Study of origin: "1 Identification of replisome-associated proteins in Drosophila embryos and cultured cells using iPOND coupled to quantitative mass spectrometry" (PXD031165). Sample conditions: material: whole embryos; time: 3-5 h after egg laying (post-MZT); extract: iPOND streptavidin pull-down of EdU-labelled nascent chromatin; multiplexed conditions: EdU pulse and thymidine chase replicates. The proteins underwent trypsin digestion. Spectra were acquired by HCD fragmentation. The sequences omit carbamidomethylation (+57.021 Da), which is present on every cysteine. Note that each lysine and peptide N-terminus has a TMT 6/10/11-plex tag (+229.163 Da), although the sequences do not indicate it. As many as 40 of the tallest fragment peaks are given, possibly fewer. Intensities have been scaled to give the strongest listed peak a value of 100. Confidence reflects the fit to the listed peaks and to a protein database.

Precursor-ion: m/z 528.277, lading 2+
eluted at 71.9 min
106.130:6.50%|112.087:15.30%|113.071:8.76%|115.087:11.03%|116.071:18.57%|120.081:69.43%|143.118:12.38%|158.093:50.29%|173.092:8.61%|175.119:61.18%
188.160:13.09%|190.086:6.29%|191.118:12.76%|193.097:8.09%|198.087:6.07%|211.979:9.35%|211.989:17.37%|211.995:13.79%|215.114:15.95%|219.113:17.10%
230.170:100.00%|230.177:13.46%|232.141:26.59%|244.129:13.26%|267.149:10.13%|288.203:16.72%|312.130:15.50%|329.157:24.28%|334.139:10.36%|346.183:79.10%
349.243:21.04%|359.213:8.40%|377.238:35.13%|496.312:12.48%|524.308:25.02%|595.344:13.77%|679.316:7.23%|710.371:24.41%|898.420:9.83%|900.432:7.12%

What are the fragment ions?
112.087: R-NH3 immonium, 120.081: F immonium, 158.093: y1-NH3, 175.119: y1, 191.118: int. FA-CO, 215.114: y2-NH3, 219.113: int. FA, 230.170: intact tag, 232.141: y2, 329.157: y3-NH3, 334.139: int. FAD, 346.183: y3, 349.243: a1, 377.238: b1, 496.312: a2, 524.308: b2, 595.344: b3, 679.316: y6, 710.371: b4

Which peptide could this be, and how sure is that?
FFADNGR (confidence 0.99)

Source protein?
Nuclear receptor binding SET domain protein (NSD, Q8MT36), residues 447 to 453.

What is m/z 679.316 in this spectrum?
m/z 679.316 corresponds to y6, i.e. the last 6 residues (FADNGR), charge 1+.

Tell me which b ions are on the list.
b1, b2, b3 and b4.

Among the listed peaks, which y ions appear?
y1, y2, y3 and y6.